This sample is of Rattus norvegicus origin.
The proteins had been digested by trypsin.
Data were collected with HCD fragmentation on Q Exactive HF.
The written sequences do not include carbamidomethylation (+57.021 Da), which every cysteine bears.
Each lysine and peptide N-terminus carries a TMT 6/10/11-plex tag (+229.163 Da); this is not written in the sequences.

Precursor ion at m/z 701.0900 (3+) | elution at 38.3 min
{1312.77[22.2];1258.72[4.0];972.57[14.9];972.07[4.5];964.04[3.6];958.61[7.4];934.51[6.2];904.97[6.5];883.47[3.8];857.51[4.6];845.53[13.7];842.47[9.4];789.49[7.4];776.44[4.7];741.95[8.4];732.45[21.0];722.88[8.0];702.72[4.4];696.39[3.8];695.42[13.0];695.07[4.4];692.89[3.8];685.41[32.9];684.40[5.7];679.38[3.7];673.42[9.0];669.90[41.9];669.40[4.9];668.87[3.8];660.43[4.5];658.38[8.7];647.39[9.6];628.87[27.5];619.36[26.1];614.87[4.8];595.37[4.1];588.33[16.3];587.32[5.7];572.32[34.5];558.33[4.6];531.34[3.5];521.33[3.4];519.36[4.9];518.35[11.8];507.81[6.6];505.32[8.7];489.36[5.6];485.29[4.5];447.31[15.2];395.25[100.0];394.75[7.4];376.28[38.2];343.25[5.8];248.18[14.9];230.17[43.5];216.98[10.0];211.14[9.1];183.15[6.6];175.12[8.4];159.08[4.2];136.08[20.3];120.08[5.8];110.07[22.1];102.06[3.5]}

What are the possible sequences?
SKDPQEILLNEK
Chance of being right: 0.99
Alternative assignments: none found

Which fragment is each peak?
mz,ion
102.06,imm. E
230.17,tag ion
376.28,y1
395.25,b3 2+
505.32,y2
507.81,b5 2+
572.32,b6 2+
619.36,y3
628.87,b7 2+
685.41,b8 2+
695.42,prec-NH3 3+
732.45,y4
741.95,b9 2+
789.49,b3
845.53,y5
958.61,y6
1312.77,y9

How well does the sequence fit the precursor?
+3.9 ppm, based on a calculated m/z of 701.0872.

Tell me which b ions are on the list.
b3, b5, b6, b7, b8 and b9.

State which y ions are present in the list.
y1, y2, y3, y4, y5, y6 and y9.